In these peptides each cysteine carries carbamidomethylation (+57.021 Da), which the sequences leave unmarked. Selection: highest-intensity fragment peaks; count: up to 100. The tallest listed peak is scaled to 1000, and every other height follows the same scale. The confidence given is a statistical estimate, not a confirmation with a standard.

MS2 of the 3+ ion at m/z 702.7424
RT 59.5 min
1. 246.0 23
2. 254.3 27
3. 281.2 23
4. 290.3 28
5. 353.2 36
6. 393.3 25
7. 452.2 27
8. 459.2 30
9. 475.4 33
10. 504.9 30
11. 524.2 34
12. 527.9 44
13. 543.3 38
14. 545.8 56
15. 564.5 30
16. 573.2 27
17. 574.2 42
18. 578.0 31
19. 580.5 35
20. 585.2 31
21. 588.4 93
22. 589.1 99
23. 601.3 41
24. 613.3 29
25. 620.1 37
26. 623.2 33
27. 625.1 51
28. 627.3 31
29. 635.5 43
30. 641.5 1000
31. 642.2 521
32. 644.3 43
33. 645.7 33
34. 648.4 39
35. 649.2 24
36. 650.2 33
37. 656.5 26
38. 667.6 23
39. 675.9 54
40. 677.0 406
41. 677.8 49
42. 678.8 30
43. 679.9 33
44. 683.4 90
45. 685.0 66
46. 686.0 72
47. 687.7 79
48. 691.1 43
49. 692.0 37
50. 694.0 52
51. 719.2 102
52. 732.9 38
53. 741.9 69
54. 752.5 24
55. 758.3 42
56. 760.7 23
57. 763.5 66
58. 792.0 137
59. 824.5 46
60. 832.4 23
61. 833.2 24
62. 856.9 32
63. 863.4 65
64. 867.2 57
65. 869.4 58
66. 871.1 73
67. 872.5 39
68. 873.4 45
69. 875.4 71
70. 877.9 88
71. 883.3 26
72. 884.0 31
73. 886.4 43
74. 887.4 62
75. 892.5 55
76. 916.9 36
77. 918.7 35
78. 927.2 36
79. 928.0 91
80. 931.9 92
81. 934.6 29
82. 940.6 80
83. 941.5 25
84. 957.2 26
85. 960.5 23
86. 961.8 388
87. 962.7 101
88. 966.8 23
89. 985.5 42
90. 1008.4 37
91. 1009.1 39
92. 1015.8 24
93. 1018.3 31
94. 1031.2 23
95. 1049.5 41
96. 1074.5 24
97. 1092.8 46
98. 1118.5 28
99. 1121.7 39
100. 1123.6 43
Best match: ALPELTK(+6)LLNDEDPVVVTK(+6) (near certain, 99%)
Modified residues: a heavy SILAC label on K7 and a heavy SILAC label on K19 | Formula: C82[13C]12H160N22O31 | Bonds covered: 8 of 18 | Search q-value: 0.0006 | Taxon: Mus musculus | Measured neutral mass: 2105.205 Da
Matched peaks:
353.2,y3
641.5,y17+++
648.4,y6
763.5,y7
792.0,y14++
872.5,b8
877.9,b16++
892.5,y8
961.8,y17++
1121.7,y10

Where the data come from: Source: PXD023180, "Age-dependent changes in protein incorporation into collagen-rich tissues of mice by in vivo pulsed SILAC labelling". Source species: Mus musculus. Protease used: trypsin. Peptide fragmentation: CID. Fragments were measured at unit resolution, so match them within 0.5 m/z.